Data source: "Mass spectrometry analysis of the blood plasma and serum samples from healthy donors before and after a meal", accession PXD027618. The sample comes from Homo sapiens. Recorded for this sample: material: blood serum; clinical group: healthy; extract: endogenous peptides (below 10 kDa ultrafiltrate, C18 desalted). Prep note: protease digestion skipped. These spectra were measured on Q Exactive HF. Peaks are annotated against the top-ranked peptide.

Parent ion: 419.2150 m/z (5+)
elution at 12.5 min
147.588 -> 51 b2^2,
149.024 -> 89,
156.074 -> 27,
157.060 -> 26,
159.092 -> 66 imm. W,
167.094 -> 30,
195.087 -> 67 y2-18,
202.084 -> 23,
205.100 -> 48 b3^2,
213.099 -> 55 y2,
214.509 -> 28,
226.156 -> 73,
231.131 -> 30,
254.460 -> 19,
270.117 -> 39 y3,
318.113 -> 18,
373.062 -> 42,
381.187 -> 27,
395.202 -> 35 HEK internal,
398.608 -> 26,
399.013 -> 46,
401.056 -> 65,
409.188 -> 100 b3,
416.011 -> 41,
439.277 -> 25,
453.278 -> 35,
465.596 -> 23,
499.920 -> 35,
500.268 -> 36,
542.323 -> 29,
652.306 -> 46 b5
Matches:
* RHDWGHEKQRKHNLGHG (confidence 90%)
Elemental formula: C89H134N36O24
Theoretical neutral mass: 2091.0372 Da
Error: +0.7 ppm
Share of listed intensity explained: 39%
Backbone bonds with an ion: 5 of 16
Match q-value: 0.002
Source protein: Kininogen-1 (KNG1, P01042)
Protein positions: 428-444